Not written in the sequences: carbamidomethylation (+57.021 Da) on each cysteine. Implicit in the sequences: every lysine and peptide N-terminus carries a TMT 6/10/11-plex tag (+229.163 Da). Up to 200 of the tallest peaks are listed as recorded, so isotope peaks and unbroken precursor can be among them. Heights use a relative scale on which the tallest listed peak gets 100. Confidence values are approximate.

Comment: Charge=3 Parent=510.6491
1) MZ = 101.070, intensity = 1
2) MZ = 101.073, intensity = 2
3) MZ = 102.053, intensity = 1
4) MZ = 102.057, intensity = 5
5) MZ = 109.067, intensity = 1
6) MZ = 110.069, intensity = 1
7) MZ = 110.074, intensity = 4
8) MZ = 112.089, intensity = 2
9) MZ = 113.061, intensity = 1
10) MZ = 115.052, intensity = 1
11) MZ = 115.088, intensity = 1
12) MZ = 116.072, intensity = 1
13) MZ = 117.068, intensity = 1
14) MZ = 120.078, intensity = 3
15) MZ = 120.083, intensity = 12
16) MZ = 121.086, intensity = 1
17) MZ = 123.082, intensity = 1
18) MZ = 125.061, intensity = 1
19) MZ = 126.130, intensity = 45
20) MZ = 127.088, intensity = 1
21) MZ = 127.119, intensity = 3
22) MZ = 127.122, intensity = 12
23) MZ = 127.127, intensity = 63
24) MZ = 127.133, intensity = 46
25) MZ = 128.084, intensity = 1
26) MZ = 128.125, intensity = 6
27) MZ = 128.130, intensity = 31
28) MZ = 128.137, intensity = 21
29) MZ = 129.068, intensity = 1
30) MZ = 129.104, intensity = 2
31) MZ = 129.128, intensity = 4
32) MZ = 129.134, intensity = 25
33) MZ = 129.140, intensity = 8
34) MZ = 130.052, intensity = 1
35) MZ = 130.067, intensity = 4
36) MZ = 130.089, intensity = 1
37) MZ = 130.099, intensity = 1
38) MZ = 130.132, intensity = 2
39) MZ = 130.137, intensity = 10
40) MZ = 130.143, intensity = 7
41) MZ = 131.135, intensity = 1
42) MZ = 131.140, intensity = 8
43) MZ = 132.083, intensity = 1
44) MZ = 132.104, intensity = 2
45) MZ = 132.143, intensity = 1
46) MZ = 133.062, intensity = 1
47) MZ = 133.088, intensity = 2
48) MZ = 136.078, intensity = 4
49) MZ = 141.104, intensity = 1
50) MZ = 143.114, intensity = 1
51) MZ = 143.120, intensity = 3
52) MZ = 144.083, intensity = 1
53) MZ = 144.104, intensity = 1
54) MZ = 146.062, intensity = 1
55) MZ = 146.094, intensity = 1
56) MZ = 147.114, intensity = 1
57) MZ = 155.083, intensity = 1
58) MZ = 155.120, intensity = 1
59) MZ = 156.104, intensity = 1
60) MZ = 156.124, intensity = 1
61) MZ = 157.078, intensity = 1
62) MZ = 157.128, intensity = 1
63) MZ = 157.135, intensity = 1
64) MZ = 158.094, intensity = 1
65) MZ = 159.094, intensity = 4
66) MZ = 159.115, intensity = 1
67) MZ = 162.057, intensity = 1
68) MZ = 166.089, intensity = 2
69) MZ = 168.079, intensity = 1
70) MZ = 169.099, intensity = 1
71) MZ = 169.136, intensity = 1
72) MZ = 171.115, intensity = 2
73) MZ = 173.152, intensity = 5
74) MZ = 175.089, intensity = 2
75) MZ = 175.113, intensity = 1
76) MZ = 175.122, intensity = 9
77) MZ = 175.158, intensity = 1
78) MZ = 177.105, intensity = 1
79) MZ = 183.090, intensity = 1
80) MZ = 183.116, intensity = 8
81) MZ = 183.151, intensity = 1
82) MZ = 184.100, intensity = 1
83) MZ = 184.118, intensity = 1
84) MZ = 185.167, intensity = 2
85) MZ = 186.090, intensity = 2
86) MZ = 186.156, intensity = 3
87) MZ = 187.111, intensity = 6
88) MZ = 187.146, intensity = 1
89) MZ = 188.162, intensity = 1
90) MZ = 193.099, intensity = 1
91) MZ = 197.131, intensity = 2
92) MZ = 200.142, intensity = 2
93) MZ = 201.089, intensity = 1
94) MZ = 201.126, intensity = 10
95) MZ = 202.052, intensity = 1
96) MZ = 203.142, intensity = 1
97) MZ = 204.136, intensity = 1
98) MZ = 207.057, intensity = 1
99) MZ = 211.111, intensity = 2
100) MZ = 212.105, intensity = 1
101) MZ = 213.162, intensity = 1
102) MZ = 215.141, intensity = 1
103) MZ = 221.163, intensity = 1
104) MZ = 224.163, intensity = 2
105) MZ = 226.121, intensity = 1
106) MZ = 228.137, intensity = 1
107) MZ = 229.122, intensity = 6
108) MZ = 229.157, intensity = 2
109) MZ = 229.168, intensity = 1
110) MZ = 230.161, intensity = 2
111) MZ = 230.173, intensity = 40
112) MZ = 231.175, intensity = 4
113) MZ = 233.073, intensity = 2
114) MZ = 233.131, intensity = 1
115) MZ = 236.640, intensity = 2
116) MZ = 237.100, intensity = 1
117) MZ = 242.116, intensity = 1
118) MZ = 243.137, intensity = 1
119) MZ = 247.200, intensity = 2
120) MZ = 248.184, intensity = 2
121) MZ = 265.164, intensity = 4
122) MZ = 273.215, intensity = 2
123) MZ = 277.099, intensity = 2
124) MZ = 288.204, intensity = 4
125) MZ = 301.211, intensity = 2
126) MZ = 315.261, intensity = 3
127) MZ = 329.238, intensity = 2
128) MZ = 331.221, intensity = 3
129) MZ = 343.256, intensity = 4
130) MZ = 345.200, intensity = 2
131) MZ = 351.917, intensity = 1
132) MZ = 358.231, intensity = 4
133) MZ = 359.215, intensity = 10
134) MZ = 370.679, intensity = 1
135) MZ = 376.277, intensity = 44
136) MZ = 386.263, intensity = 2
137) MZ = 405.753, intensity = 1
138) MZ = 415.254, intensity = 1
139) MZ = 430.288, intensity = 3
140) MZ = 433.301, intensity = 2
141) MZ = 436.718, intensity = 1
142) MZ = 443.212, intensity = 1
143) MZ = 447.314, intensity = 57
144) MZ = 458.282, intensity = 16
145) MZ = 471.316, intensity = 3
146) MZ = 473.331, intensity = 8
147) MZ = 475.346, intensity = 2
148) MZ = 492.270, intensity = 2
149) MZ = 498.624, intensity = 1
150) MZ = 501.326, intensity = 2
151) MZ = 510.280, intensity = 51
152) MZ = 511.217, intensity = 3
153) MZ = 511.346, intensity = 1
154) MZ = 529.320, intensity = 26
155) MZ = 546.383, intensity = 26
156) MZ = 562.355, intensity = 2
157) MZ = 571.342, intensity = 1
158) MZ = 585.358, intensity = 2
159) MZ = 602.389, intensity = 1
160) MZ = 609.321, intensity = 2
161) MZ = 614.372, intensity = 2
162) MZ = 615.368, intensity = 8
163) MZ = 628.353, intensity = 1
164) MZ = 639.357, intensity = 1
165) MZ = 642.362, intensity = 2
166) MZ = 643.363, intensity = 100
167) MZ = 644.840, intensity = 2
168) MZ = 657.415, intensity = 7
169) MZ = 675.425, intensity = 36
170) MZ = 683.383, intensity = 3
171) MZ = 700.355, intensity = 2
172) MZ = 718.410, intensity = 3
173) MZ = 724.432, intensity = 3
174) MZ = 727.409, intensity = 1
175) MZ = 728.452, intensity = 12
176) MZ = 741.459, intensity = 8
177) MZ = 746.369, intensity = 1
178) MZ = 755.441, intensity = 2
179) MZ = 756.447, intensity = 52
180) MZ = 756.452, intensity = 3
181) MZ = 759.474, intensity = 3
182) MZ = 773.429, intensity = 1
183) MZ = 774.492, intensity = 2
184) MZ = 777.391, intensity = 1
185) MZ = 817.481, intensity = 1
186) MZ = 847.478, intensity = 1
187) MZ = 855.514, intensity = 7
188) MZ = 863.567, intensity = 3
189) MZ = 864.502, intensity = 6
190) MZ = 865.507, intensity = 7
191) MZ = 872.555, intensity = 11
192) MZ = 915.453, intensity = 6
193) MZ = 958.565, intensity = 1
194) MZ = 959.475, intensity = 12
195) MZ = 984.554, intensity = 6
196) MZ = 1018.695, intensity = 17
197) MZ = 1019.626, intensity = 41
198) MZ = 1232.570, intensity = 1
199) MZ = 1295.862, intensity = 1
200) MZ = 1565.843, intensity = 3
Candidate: EVANLVEVAK (very strong, 99%)
Chemical formula: C63[13C]8H122N14[15N]2O20
Theoretical neutral mass: 1528.9230 Da
Error: +1.6 ppm
Matched intensity: 59%
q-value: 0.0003
Protein's organism: Cupriavidus necator
Neutral mass: 1528.925 Da
Order not shown by the fragments: none
Ions assigned: 376.277 = y(1) +K | 447.314 = y(2) +A | 224.163 = y(2)++ | 546.383 = y(3) +V | 675.425 = y(4) +E | 774.492 = y(5) +V | 359.215 = b(1) +E | 458.282 = b(2) +V | 529.320 = b(3) +A | 643.363 = b(4) +N | 756.447 = b(5) +L | 855.514 = b(6) +V | 984.554 = b(7) +E | 657.415 = y(4)-H2O | 331.221 = a(1) | 430.288 = a(2) | 501.326 = a(3) | 615.368 = a(4) | 728.452 = a(5) | 213.162 = int LV | 228.137 = int NL | 126.130 = reporter ion | 127.119 = reporter ion | 127.122 = reporter ion | 127.127 = reporter ion | 127.133 = reporter ion | 128.125 = reporter ion | 128.130 = reporter ion | 128.137 = reporter ion | 129.128 = reporter ion | 129.134 = reporter ion | 129.140 = reporter ion | 130.132 = reporter ion | 130.137 = reporter ion | 130.143 = reporter ion | 131.135 = reporter ion | 131.140 = reporter ion | 132.143 = reporter ion isotope

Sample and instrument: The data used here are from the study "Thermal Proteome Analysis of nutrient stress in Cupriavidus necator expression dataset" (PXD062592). Species of origin: Cupriavidus necator H16. Recorded for this sample: strain: H16; material: cells. Proteolysis: trypsin. Acquisition instrument: Q Exactive. Processing: isotope clusters collapsed and converted to charge 1; other peaks left as measured.